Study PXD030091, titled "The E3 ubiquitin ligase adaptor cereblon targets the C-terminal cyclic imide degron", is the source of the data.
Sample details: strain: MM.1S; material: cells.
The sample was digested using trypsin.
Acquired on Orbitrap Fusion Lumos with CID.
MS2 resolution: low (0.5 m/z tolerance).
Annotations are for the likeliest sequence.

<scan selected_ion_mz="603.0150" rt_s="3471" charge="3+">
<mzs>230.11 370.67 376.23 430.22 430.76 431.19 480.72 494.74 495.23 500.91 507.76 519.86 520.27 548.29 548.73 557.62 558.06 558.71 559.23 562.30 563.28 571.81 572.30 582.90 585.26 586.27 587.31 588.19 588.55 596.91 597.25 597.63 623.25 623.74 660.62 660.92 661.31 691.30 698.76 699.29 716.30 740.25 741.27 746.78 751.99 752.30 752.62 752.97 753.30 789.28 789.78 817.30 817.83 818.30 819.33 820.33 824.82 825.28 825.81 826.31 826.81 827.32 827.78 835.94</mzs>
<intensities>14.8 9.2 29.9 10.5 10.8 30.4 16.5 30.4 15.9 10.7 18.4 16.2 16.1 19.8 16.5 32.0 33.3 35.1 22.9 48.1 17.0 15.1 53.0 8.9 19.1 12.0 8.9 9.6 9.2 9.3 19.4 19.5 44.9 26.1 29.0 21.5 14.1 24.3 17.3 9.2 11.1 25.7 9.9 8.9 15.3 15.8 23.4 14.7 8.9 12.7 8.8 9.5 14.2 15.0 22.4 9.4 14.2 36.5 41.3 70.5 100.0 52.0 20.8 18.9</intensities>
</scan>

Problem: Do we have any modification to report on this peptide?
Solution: Yes. The peptide carries the following: a TMT 6/10/11-plex tag on the N-terminus, a TMT 6/10/11-plex tag on K1 and a TMT 6/10/11-plex tag on K9.

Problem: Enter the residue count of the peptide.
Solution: Its length is 9 residues.

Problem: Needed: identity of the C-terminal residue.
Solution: Lysine, K.

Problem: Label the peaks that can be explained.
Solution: y1+ at 376.23, y2+ at 562.30, y3+ at 691.30, y4+ at 819.33, b4++ at 430.22, b5++ at 494.74, b6++ at 558.71, b7++ at 623.25, b8++ at 716.30, p-H2O+++ at 597.25, y2+ M+1 at 563.28, y4+ M+1 at 820.33

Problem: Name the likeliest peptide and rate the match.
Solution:
#1 (tmt)-K(tmt)TGNEQEWK(tmt) (0.99)

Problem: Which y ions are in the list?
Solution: y1, y2, y3 and y4.

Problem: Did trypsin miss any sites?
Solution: 1 missed, following K1.

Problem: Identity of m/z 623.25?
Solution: The signal at m/z 623.25 is annotated b7++: the first 7 residues (KTGNEQE), charge 2+.

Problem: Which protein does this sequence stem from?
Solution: CD48 antigen (CD48, P09326, Homo sapiens), residues 114 to 122.